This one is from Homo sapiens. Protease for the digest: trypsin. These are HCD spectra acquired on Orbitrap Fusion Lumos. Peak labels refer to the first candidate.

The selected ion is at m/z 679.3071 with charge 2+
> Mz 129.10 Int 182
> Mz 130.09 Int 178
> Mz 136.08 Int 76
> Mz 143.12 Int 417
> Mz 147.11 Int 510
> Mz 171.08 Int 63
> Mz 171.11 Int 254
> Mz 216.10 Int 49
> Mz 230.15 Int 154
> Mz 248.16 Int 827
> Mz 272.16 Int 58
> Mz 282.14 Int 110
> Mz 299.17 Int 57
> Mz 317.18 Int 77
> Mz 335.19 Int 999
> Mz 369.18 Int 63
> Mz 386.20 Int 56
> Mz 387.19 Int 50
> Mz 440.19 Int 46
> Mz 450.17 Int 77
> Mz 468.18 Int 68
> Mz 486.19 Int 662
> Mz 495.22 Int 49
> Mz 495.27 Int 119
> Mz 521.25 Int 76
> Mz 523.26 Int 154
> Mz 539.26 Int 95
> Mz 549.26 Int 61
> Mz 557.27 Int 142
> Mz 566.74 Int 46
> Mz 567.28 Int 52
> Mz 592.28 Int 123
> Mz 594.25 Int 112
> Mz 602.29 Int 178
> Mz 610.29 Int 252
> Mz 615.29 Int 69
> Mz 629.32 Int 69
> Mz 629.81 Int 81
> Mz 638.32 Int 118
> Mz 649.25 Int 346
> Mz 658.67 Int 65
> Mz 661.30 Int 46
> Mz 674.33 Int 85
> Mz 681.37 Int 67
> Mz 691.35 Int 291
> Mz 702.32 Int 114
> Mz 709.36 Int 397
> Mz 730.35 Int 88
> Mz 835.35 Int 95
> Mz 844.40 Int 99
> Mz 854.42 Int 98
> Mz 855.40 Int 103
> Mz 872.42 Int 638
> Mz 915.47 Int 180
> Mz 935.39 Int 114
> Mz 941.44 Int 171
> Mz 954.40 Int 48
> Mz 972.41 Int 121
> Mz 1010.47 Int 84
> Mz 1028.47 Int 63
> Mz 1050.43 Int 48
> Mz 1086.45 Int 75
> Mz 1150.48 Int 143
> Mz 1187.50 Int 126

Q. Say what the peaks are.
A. 147.11 y1 +K, 248.16 y2 +T, 335.19 y3 +S, 486.19 y4 +C(triox), 649.25 y5 +Y, 835.35 y7 +SV, 972.41 y8 +H, 1086.45 y9 +N, 1187.50 y10 +T, 594.25 y10++, 171.11 b2 +AV, 272.16 b3 +T, 386.20 b4 +N, 523.26 b5 +H, 610.29 b6 +S, 709.36 b7 +V, 872.42 b8 +Y, 129.10 y1-H2O, 130.09 y1-NH3, 230.15 y2-H2O, 317.18 y3-H2O, 468.18 y4-H2O, 954.40 y8-H2O, 369.18 b4-NH3, 592.28 b6-H2O, 691.35 b7-H2O, 854.42 b8-H2O, 855.40 b8-NH3, 143.12 a2, 495.27 a5, 681.37 a7, 216.10 internal TN, 440.19 internal TNHS, 136.08 imm Y

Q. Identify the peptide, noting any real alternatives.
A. AVTNHSVYC(triox)STK
Confidence: very likely, 90%

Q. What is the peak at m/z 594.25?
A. The ion observed at m/z 594.25 is y10++. It represents the last 10 residues (TNHSVYCSTK), charge 2+.